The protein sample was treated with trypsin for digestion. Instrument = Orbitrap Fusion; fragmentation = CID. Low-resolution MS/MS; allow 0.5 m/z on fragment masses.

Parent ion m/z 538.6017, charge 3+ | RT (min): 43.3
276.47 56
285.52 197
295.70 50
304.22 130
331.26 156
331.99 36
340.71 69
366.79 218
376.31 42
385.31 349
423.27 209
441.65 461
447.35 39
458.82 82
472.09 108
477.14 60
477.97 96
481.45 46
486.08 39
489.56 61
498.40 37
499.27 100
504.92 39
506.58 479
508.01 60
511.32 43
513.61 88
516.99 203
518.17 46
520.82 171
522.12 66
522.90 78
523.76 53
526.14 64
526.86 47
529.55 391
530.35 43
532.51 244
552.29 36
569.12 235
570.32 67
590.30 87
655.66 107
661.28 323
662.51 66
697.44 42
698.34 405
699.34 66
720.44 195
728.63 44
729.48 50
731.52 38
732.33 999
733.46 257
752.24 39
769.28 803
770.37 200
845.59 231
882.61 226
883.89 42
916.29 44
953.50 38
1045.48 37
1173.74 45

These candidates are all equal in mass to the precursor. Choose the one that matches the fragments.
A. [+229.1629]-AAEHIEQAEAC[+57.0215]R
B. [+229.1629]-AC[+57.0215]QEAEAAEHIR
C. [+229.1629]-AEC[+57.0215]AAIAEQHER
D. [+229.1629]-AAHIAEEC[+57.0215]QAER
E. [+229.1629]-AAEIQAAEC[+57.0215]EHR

(C)
For the b and y ions, the match counts are 3 for A, 2 for B, 19 for C, 4 for D and 3 for E.

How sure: 99%
Annotated peaks: y2 304.22, y4 569.12, y4++ 285.52, y5 698.34, y6 769.28, y6++ 385.31, y7 882.61, y7++ 441.65, y8 953.50, b3 590.30, b4 661.28, b4++ 331.26, b5 732.33, b5++ 366.79, b6 845.59, b7++ 458.82, b8 1045.48, b9 1173.74, b10++ 655.66, b11++ 720.44, y4-NH3 552.29, b6++ or y3-H2O 423.27, y5 iso1 699.34, b5 iso1 733.46, y6 iso1 770.37